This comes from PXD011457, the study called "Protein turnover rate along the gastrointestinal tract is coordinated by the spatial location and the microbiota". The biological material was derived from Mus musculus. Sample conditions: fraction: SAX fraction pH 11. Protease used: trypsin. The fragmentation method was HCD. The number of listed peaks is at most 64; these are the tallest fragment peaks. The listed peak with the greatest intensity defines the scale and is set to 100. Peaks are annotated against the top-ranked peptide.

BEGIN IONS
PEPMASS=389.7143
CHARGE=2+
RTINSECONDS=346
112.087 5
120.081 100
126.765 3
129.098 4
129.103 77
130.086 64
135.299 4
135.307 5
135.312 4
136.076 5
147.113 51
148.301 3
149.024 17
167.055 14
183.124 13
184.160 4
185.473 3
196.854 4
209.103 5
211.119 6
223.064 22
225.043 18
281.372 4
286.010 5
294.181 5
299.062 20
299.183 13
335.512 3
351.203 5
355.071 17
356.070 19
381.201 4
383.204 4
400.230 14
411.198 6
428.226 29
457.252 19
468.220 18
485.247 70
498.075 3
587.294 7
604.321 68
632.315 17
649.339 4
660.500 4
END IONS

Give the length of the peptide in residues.
The peptide is 7 residues long.

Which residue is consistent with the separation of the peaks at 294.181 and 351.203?
The two peaks differ by 57.022; this matches glycine (G), residue mass 57.021.

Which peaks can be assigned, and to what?
- y_1, 147.11
- y_2, 294.18
- y_3, 351.20
- b_3, 299.18
- b_4, 428.23
- b_5, 485.25
- b_6, 632.32
- y_1-H2O, 129.10
- y_1-NH3, 130.09
- b_2-NH3, 211.12
- b_4-NH3, 411.20
- b_5-NH3, 468.22
- a_4, 400.23
- a_5, 457.25
- a_6, 604.32
- parent-NH3++, 381.20
- immonium R-NH3, 112.09
- immonium F, 120.08

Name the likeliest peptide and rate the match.
RAAEGFK
Confidence: strong, 90%

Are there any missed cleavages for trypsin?
The sequence shows 1: after R1.

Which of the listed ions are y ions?
y1, y2 and y3.